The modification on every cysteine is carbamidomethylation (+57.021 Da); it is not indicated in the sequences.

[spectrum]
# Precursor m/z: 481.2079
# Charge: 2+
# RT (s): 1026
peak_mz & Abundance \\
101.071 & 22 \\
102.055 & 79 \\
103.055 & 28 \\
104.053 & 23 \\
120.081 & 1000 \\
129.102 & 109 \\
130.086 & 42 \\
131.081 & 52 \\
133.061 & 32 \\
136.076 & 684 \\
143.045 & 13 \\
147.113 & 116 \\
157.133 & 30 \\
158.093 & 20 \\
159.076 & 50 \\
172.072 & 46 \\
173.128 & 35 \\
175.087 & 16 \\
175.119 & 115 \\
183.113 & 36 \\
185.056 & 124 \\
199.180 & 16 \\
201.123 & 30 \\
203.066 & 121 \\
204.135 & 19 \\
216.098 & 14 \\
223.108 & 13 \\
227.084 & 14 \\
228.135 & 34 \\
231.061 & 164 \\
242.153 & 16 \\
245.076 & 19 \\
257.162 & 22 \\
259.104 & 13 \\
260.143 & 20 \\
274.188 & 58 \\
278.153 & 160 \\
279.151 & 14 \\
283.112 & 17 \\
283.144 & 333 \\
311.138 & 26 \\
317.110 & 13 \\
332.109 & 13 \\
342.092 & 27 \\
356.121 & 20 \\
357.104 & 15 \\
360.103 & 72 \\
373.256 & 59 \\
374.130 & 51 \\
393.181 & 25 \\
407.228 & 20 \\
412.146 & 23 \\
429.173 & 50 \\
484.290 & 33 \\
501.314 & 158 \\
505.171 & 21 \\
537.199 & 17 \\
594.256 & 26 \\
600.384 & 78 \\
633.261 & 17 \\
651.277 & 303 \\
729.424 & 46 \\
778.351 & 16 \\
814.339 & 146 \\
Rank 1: FYGNSDMK
Confidence: almost certain, 99%
Alternatives: nothing close
Elemental formula: C42H60N10O14S
Precursor error: +0.1 ppm
Explained intensity: 67%
Bond coverage: 6 of 7
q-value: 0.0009
Labelled peaks: [(104.053, "immonium M"), (120.081, "immonium F"), (129.102, "y1-H2O+"), (130.086, "y1-NH3+"), (136.076, "immonium Y"), (147.113, "y1+"), (172.072, "int(GN)"), (185.056, "int(SD-H2O)"), (203.066, "int(SD)"), (259.104, "int(GNS)"), (260.143, "y2-H2O+"), (278.153, "y2+"), (283.144, "a2+"), (311.138, "b2+"), (317.110, "int(NSD)"), (374.130, "int(GNSD)"), (393.181, "y3+"), (594.256, "y5+"), (633.261, "y6-H2O+"), (651.277, "y6+"), (814.339, "y7+")]

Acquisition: Cleavage enzyme: trypsin. Acquisition details: instrument Q Exactive HF, fragmentation HCD.